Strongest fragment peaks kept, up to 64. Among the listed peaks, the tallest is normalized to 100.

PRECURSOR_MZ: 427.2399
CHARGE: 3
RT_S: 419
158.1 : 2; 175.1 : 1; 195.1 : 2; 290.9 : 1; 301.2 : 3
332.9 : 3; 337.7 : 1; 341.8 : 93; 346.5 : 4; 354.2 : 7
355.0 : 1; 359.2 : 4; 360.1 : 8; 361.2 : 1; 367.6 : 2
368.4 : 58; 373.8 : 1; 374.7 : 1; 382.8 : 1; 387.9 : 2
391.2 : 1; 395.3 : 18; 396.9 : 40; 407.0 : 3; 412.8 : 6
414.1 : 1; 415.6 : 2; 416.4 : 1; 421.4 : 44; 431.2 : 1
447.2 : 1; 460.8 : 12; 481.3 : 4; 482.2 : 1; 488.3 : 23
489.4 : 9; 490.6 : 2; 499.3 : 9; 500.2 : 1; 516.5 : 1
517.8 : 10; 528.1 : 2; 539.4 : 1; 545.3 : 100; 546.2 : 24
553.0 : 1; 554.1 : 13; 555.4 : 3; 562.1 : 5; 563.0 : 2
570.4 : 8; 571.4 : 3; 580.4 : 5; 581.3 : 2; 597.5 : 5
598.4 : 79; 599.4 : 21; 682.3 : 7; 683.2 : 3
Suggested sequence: [TMT6plex]-APTVHGGAGGAR
Probability: 99%
Mods: a TMT 6/10/11-plex tag on the N-terminus
Elemental formula: C51[13C]4H91N18[15N]O16
Monoisotopic mass: 1278.6996 Da
Error: -1.3 ppm
Cleavages seen: 7 of 11
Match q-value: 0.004
Taxon: Homo sapiens
Annotation: 158.1 [y1-17], 301.2 [b1], 341.8 [y8(2+)], 360.1 [y4], 361.2 [y4 13C], 368.4 [b5(2+)], 396.9 [b6(2+)], 421.4 [prec-18(3+)], 460.8 [b8(2+)], 488.3 [y6], 499.3 [b3], 500.2 [b3 13C], 517.8 [b10(2+)], 545.3 [y7], 546.2 [y7 13C], 570.4 [a4], 580.4 [b4-18], 581.3 [b4-18 13C], 598.4 [b4], 599.4 [b4 13C], 682.3 [y8], 683.2 [y8 13C]

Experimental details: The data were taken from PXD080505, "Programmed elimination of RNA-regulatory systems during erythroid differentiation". The study covers Homo sapiens and Mus musculus. Sample details: material: sorted blood reticulocytes; method: TMT multiplexed, SPS-MS3 with FAIMS; fraction: BPRP fraction 12. Digestion protease: trypsin. Which fragmentation method? CID. Expect fragment mass errors of up to 0.5 m/z.